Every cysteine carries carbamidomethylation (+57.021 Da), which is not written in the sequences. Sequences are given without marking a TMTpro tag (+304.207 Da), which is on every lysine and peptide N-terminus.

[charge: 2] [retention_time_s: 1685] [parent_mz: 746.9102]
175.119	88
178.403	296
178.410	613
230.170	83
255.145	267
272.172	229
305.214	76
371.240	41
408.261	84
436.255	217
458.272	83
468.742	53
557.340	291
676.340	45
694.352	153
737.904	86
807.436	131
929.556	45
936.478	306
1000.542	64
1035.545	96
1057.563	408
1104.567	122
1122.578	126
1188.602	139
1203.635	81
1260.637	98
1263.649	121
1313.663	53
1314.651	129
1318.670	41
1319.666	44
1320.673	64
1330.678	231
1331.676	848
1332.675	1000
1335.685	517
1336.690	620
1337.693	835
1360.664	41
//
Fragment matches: [(175.119, "y1"), (272.172, "y2"), (371.240, "y3"), (458.272, "y4"), (557.340, "y5"), (1000.542, "y10"), (1057.563, "y11"), (436.255, "b1"), (694.352, "b5"), (807.436, "b6"), (936.478, "b7"), (1035.545, "b8"), (1122.578, "b9"), (255.145, "y2-NH3"), (676.340, "b5-H2O"), (1104.567, "b9-H2O"), (1203.635, "b10-H2O"), (408.261, "a1"), (737.904, "prec-H2O(2+)"), (305.214, "cleaved tag")]
First choice: MGGGSIEVSVPR
Confidence: 0.99
Modified residues: only the fixed ones | Molecular formula: C57[13C]7H110N16[15N]2O20S | Calculated monoisotopic mass: 1491.8040 Da | Mass error: +1.2 ppm | Explained intensity: 34% | Source protein: Far upstream element-binding protein 3 (FUBP3, Q96I24) | Residues: 251-262 | Organism: Homo sapiens | Precursor neutral mass: 1491.806 Da

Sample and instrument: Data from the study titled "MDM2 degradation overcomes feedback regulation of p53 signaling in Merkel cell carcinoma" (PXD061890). The biological source of the sample is Homo sapiens. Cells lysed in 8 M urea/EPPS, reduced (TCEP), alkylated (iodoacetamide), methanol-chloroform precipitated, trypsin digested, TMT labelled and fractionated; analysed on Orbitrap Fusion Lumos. The digestion used trypsin. The instrument in this experiment was Orbitrap Fusion Lumos; ions were fragmented by HCD.